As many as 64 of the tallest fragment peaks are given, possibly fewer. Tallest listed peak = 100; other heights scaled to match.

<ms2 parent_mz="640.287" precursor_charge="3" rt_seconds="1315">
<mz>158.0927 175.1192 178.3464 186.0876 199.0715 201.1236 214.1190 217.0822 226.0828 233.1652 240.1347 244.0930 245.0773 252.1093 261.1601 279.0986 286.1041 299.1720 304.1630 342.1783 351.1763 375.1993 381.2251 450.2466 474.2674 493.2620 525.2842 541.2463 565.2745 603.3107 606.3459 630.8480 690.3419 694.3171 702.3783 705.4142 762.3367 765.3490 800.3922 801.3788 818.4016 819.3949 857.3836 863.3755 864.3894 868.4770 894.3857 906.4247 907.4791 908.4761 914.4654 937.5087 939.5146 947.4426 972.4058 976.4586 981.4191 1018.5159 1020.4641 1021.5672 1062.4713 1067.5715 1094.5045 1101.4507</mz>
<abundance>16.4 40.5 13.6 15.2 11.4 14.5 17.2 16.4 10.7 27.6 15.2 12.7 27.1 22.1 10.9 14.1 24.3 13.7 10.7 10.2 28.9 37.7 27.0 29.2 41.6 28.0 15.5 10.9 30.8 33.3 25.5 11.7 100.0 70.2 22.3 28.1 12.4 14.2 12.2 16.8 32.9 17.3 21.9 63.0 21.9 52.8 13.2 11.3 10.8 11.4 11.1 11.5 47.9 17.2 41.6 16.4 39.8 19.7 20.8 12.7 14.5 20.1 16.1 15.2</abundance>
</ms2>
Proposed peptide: HNVVDEYDEQSEVAER - 99%
Mods: none
Elemental formula: C79H119N23O33
Matched intensity: 47%
Cleavages seen: 14 of 15
Interpreted peaks: y1 = 175.1192; y2 = 304.1630; y3 = 375.1993; y4 = 474.2674; y5 = 603.3107; y6 = 690.3419; y7 = 818.4016; y8 = 947.4426; y9 = 1062.4713; b2 = 252.1093; b3 = 351.1763; b4 = 450.2466; b5 = 565.2745; b6 = 694.3171; b7 = 857.3836; b8 = 972.4058; b9 = 1101.4507; y1-NH3 = 158.0927; y7-H2O = 800.3922; y7-NH3 = 801.3788; int SE-H2O = 199.0715; int SE = 217.0822; int DE = 245.0773; int YD = 279.0986
Likely co-fragmented peptide: VNQAYVIGTSTK [z=2] - b2 = 214.1190; b3 = 342.1783; y5 = 493.2620; y6 = 606.3459; y7 = 705.4142; y8 = 868.4770; y9 = 939.5146; y10 = 1067.5715

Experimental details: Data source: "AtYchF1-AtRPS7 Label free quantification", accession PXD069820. The specimen is from Arabidopsis thaliana. Sample conditions: material: whole seedlings; time: 11 days old. Proteolytic enzyme: trypsin. Precursors were fragmented using HCD; instrument: Orbitrap Fusion Lumos.